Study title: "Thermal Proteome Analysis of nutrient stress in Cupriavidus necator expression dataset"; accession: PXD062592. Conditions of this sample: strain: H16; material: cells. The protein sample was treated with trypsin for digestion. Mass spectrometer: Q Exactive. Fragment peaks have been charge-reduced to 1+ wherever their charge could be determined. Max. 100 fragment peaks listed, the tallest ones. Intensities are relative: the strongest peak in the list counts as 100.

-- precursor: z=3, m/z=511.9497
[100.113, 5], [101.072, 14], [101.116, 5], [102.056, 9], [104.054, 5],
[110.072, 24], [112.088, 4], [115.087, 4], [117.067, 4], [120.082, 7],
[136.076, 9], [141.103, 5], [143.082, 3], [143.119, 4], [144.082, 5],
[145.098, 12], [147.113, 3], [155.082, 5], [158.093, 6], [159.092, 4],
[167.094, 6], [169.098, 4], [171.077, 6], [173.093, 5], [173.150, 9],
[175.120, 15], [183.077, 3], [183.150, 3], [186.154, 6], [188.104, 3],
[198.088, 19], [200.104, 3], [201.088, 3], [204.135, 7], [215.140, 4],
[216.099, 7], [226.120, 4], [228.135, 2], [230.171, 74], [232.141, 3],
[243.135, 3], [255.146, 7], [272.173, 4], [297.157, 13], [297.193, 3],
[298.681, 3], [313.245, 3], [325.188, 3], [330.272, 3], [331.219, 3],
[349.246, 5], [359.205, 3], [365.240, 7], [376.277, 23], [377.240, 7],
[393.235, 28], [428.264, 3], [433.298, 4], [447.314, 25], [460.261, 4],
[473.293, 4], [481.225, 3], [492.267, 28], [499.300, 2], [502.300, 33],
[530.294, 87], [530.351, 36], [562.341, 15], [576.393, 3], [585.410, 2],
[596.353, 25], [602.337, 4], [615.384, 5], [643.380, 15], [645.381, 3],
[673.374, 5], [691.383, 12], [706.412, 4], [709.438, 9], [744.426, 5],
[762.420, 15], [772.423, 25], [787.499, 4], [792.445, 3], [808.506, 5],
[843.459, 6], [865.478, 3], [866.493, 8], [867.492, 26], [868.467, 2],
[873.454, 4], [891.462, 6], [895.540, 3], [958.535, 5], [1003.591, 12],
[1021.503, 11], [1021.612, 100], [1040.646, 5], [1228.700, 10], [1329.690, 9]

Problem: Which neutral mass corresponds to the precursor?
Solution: Neutral mass = 3 × (m/z − 1.00728) = 1532.827 Da.

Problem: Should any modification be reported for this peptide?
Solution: Yes. Modification entry: a TMT 6/10/11-plex tag on the N-terminus and a TMT 6/10/11-plex tag on K8.

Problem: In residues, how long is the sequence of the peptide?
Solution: Number of residues: 9.

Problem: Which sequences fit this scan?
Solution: [TMT6plex]-YHLEAEDK[TMT6plex]A (prob. 99%)

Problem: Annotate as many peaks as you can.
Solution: 102.06 immonium E | 110.07 immonium H | 136.08 immonium Y | 230.17 whole tag | 365.24 a(1) | 393.24 b(1) | 447.31 y(2) | 502.30 a(2) | 530.29 b(2) | 562.34 y(3) | 602.34 int(EDK[TMT6plex]) | 615.38 a(3) | 643.38 b(3) | 673.37 y(4)-H2O | 691.38 y(4) | 744.43 a(4) | 762.42 y(5) | 772.42 b(4) | 843.46 b(5) | 873.45 y(6)-H2O | 891.46 y(6)

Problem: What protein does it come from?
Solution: Fructose-1,6-bisphosphatase class 1 1 (fbp1, Q0KCY0), residues 330 to 338.

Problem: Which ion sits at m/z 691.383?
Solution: The peak at m/z 691.383 is assigned to y(4), which represents the last 4 residues (EDKA), charge 1+.

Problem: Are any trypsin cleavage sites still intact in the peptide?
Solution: 1 left uncut: after K8.

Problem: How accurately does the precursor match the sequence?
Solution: Compared with the calculated m/z (511.9486), the error amounts to +2.1 ppm.